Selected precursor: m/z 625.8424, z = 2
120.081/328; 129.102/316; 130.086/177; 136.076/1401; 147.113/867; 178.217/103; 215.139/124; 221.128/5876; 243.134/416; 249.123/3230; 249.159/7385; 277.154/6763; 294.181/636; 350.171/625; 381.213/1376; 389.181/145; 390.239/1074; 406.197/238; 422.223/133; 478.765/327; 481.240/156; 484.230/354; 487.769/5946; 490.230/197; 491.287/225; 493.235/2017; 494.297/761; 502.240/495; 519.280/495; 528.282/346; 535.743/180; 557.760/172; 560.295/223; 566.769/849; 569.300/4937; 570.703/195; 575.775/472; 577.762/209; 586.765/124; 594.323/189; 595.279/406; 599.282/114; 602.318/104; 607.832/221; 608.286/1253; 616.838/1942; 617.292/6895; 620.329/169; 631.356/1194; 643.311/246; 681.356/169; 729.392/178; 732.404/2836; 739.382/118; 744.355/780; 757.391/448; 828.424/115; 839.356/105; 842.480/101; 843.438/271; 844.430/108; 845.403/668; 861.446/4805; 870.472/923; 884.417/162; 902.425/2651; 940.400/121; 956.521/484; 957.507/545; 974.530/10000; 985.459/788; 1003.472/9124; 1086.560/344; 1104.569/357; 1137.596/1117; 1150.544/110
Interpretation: LYLETHLSFK
ID confidence: very high
PTMs: none; Bonds covered: 9 of 9; Order not fixed by the main ion series: none
Peak assignments:
- F immonium, 120.081
- y1-H2O, 129.102
- y1-NH3, 130.086
- Y immonium, 136.076
- y1, 147.113
- int LE-CO, 215.139
- int LE, 243.134
- a2, 249.159
- b2, 277.154
- y2, 294.181
- y3, 381.213
- b3, 390.239
- int YLE, 406.197
- y7-H2O 2+, 422.223
- y8-H2O 2+, 478.765
- int LETH, 481.240
- y8 2+, 487.769
- a4, 491.287
- y4, 494.297
- b4, 519.280
- y9-H2O 2+, 560.295
- y9 2+, 569.300
- b5-H2O, 602.318
- prec-H2O 2+, 616.838
- b5, 620.329
- y5, 631.356
- a6, 729.392
- y6, 732.404
- b6-H2O, 739.382
- b6, 757.391
- a7, 842.480
- y7-H2O, 843.438
- y7, 861.446
- b7, 870.472
- y8-H2O, 956.521
- b8, 957.507
- y8, 974.530
- b9-H2O, 1086.560
- b9, 1104.569
- y9, 1137.596

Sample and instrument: Conditions of this sample: run type: standard. Precursors were fragmented using HCD. No biological sample was used; the peptides were synthesised.